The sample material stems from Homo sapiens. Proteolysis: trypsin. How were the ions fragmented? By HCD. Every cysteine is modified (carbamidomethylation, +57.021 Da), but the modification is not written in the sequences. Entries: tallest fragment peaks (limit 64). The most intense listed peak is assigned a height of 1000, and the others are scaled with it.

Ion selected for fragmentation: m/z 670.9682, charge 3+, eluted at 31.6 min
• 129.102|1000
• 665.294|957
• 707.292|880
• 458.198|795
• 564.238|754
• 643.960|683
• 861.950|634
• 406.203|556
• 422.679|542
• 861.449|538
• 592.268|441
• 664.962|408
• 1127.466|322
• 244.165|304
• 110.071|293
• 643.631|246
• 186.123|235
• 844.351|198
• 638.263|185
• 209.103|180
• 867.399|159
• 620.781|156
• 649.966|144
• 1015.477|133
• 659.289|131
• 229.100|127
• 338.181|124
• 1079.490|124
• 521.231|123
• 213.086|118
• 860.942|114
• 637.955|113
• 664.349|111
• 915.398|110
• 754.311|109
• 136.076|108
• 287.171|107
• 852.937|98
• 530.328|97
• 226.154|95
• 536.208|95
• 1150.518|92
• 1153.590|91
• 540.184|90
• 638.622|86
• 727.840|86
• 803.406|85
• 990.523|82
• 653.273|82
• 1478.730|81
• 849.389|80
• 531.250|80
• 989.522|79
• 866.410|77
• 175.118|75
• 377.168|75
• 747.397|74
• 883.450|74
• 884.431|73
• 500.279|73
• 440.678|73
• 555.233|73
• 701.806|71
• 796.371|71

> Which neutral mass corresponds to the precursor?
Neutral mass: 2009.883 Da; formula: (m/z − 1.00728) × 3.

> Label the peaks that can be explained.
175.118 = y1; 406.203 = y4; 521.231 = y5; 592.268 = y6; 707.292 = y7; 844.351 = y8; 422.679 = y8++; 915.398 = y9; 458.198 = y9++; 1127.466 = y11; 564.238 = y11++; 620.781 = y12++; 727.840 = y14++; 796.371 = y15++; 884.431 = b8; 555.233 = y11-H2O++; 540.184 = b5-NH3; 653.273 = b6-NH3; 754.311 = b7-NH3; 377.168 = b7-H2O++; 866.410 = b8-H2O; 867.399 = b8-NH3; 1079.490 = b10-NH3; 1150.518 = b11-NH3; 701.806 = b13-NH3++; 664.962 = parent-H2O+++; 665.294 = parent-NH3+++; 209.103 = internal AH; 213.086 = internal PD; 536.208 = internal PDAHD; 110.071 = immonium H

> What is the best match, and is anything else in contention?
QSGM[Oxidation]HLTLPDAHDADSGSR
Certainty: 99%
Competing matches: none

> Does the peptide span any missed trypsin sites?
It has none.

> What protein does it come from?
Tetratricopeptide repeat protein 7A (TTC7A, Q9ULT0), residues 657 to 675.

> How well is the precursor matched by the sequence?
That is an error of -1.7 ppm, since the calculated m/z is 670.9693.

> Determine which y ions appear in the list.
y1, y4, y5, y6, y7, y8, y9, y11, y12, y14 and y15.